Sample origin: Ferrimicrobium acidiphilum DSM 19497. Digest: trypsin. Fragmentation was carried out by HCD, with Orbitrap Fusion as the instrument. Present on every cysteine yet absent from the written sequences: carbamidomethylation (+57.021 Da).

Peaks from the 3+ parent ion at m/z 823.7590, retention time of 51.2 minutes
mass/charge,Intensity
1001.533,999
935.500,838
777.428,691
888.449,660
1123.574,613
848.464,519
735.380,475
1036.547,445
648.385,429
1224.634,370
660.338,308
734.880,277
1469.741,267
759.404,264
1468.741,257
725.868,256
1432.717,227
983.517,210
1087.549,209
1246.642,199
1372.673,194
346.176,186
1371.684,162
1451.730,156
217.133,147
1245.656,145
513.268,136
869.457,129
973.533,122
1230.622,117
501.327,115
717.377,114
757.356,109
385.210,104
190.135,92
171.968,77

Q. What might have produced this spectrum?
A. PSLSQFVELPFTSTSAEFNVLR (confident)

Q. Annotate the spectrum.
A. PFT internal at 346.18; b_4 at 385.21; b_5 at 513.27; y_5 at 648.39; b_6 at 660.34; y_13-18^2+ at 725.87; y_13^2+ at 734.88; y_13^2+ 13C at 735.38; b_7 at 759.40; y_6 at 777.43; y_7 at 848.46; b_8 at 888.45; y_8 at 935.50; a_9 at 973.53; b_9-18 at 983.52; b_9 at 1001.53; y_9 at 1036.55; y_10 at 1123.57; y_11 at 1224.63; b_11 at 1245.66; y_12 at 1371.68; y_13-17 at 1451.73; y_13 at 1468.74; y_13 13C at 1469.74

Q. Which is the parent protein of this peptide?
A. Periplasmic oligopeptide-binding protein (oppA, A0A0D8FXN5), residues 292 to 313.

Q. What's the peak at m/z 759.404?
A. The peak at m/z 759.404 is b_7: the first 7 residues (PSLSQFV), charge 1+.

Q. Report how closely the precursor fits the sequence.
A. A theoretical m/z of 823.7602 puts the error at -1.4 ppm.